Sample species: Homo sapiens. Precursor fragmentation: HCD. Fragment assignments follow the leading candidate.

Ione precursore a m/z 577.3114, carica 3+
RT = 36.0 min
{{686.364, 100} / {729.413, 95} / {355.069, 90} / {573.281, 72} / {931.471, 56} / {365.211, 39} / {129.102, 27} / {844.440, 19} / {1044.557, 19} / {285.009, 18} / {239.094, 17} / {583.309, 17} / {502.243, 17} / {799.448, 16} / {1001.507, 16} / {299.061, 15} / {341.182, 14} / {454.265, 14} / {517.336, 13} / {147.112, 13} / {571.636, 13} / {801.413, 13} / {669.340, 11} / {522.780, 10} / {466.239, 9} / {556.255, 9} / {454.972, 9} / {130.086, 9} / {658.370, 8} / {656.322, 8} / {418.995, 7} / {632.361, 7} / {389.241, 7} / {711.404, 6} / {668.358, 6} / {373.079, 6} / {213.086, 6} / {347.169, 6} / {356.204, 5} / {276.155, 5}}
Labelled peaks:
147.112,y1+ +K
276.155,y2+ +E
389.241,y3+ +I
517.336,y4+ +K
632.361,y5+ +D
729.413,y6+ +P
365.211,y6++
844.440,y7+ +D
931.471,y8+ +S
466.239,y8++
1044.557,y9+ +L
522.780,y9++
801.413,y16++
502.243,b6+
573.281,b7+ +A
686.364,b8+ +L
799.448,b9+ +L
1001.507,b11+ +SD
129.102,y1-H2O+
130.086,y1-NH3+
711.404,y6-H2O+
356.204,y6-H2O++
556.255,b7-NH3+
668.358,b8-H2O+
669.340,b8-NH3+
658.370,a8+
571.636,parent-NH3+++
213.086,internal DP
341.182,internal PDK
454.265,internal PDKI
583.309,internal PDKIE
Proposed peptides:
1. KGGMGAALLSDPDKIEK	0.99
Modified residues: none | Calculated monoisotopic mass: 1728.9080 Da | Precursor error: +2.5 ppm | Intensity explained: 79% | From protein: tRNA-dihydrouridine(20) synthase [NAD(P)+]-like (DUS2, Q9NX74) | Location: 123-139 | Observed mass: 1728.912 Da | Stretches of unproven order: G2-A6